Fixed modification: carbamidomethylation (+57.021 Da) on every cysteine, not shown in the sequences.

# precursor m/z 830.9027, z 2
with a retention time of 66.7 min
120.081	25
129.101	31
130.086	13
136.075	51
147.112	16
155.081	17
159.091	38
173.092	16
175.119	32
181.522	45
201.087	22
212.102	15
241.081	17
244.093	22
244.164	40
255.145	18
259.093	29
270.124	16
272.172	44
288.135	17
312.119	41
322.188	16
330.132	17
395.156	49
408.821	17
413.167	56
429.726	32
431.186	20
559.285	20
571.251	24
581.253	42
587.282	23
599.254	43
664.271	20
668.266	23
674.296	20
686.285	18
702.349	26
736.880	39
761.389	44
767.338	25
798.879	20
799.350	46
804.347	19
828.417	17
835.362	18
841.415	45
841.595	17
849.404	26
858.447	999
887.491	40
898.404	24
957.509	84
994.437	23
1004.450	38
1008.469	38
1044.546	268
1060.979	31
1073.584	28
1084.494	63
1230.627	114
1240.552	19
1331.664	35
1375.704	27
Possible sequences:
1) EEATWSVPPSAYAPR, 99%
Modified residues: none
Formula: C75H109N19O24
Monoisotopic mass: 1659.7893 Da
Error: +0.9 ppm
Backbone bonds with an ion: 10 of 14
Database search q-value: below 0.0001
Source protein: Uncharacterized protein (TGME49_221870, S8GJI9)
Protein positions: 605-619
Species: Toxoplasma gondii
Precursor neutral mass: 1659.791 Da
Stretches of unproven order: P9-S10, A11-A13
Ions assigned:
120.081	25 [none]
129.101	31 [none]
130.086	13 [none]
136.075	51 [imm. Y]
147.112	16 [none]
155.081	17 [int AT-18]
159.091	38 [imm. W]
173.092	16 [int AT]
175.119	32 [y_1]
181.522	45 [none]
201.087	22 [int EA]
212.102	15 [none]
241.081	17 [b_2-18]
244.093	22 [none]
244.164	40 [none]
255.145	18 [y_2-17]
259.093	29 [b_2]
270.124	16 [int TW-18]
272.172	44 [y_2]
288.135	17 [int TW]
312.119	41 [b_3-18]
322.188	16 [none]
330.132	17 [b_3]
395.156	49 [none]
408.821	17 [none]
413.167	56 [b_4-18]
429.726	32 [y_8^2]
431.186	20 [none]
559.285	20 [none]
571.251	24 [none]
581.253	42 [none]
587.282	23 [int PPSAYA]
599.254	43 [b_5-18]
664.271	20 [none]
668.266	23 [none]
674.296	20 [none]
686.285	18 [b_6-18]
702.349	26 [none]
736.880	39 [none]
761.389	44 [y_7]
767.338	25 [none]
798.879	20 [none]
799.350	46 [none]
804.347	19 [none]
828.417	17 [none]
835.362	18 [none]
841.415	45 [y_8-17]
841.595	17 [none]
849.404	26 [none]
858.447	999 [y_8]
887.491	40 [none]
898.404	24 [none]
957.509	84 [y_9]
994.437	23 [none]
1004.450	38 [none]
1008.469	38 [none]
1044.546	268 [y_10]
1060.979	31 [none]
1073.584	28 [none]
1084.494	63 [b_10]
1230.627	114 [y_11]
1240.552	19 [none]
1331.664	35 [y_12]
1375.704	27 [none]

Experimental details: Organism of origin: Toxoplasma gondii ME49. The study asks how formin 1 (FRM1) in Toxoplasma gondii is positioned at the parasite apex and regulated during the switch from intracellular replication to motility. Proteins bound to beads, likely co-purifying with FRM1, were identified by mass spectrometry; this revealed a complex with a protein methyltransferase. Sample details: strain: ME49; extract: in-gel tryptic digest. Protease for the digest: trypsin. Data acquired on Orbitrap Eclipse.